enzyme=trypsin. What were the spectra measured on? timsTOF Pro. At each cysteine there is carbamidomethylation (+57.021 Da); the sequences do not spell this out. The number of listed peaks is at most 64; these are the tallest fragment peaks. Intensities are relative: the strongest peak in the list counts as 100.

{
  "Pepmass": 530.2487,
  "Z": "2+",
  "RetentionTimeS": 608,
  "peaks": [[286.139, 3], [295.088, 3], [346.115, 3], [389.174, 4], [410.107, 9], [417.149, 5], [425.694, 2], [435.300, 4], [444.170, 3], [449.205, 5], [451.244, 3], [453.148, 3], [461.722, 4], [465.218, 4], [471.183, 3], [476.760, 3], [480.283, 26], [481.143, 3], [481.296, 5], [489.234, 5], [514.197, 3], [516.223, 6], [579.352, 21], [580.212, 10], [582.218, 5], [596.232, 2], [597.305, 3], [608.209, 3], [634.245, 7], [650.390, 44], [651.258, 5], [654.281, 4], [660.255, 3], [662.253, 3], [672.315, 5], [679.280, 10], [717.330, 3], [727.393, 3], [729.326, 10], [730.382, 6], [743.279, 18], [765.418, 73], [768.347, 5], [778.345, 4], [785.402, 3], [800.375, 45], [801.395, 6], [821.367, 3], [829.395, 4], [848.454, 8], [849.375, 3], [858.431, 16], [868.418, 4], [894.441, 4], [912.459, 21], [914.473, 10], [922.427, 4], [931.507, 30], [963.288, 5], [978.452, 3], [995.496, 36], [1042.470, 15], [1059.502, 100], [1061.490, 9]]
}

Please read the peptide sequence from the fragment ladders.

Converting the precursor at m/z 530.2487 (2+) to neutral mass gives 1058.483 Da.

y series read C-terminus first; origin at water plus a proton (19.018):
y ion 480.283: +461.265 = unidentified residues
y ion 579.352: +99.069 = V
y ion 650.390: +71.038 = A
y ion 765.418: +115.028 = D
y ion 912.459: +147.041 = M(+15.99)
Last y ion to whole peptide (MH+): 147.03 = M(+15.99)

The b series is read from the N-terminus and starts from a proton (1.007):
b ion 410.107: +409.100 = unidentified residues
b ion 481.143: +71.036 = A
b ion 580.212: +99.069 = V
b ion 743.279: +163.067 = Y
Step from the final b ion to the whole peptide (MH+ - H2O): 298.20 = unidentified residues

Reading, N- to C-terminus: M[Oxidation]M[Oxidation]DAVY(298.20 Da) (unresolved stretches are given as masses).

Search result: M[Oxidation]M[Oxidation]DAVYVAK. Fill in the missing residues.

298.20: VAK, 298.200 by calculation
Calculated mass 1058.478 Da; observed 1058.483 Da.

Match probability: 0.99
Annotation: 480.283 = y4, 579.352 = y5, 650.390 = y6, 765.418 = y7, 912.459 = y8, 410.107 = b3, 481.143 = b4, 580.212 = b5, 743.279 = b6, 848.454 = y8-64, 894.441 = y8-18, 417.149 = b4-64, 679.280 = b6-64, 778.345 = b7-64, 453.148 = a4, 286.139 = DAV internal, 449.205 = DAVY internal